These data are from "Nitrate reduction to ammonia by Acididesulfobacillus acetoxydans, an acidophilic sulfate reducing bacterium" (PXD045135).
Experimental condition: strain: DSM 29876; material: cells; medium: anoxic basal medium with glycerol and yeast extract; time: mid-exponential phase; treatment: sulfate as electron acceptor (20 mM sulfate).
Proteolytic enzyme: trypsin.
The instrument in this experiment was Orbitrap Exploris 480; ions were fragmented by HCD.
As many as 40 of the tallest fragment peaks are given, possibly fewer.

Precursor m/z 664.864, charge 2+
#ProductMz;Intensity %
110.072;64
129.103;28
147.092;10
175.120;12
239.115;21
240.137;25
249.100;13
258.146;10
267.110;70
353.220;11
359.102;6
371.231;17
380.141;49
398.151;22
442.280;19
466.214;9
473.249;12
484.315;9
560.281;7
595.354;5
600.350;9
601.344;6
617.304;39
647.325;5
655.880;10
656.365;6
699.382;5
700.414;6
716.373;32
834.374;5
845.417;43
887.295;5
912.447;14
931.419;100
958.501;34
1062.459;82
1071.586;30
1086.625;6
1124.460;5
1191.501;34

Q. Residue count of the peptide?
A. Peptide length = 12 residues.

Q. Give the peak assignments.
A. 175.12: y1 +R | 473.25: y4 +PNS | 560.28: y5 +S | 617.30: y6 +G | 716.37: y7 +V | 845.42: y8 +E | 958.50: y9 +L | 1071.59: y10 +L | 600.35: y11^2+ +K | 258.15: b2 +EK | 371.23: b3 +L | 484.32: b4 +L | 240.14: b2-18 | 353.22: b3-18 | 595.35: b5-18

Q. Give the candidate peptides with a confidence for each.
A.
  EKLLEVGSPNSR (99%)

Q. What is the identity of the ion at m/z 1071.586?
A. You are looking at y10 at m/z 1071.586, which corresponds to the last 10 residues (LLEVGSPNSR), charge 1+.

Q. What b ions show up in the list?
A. b2, b3 and b4.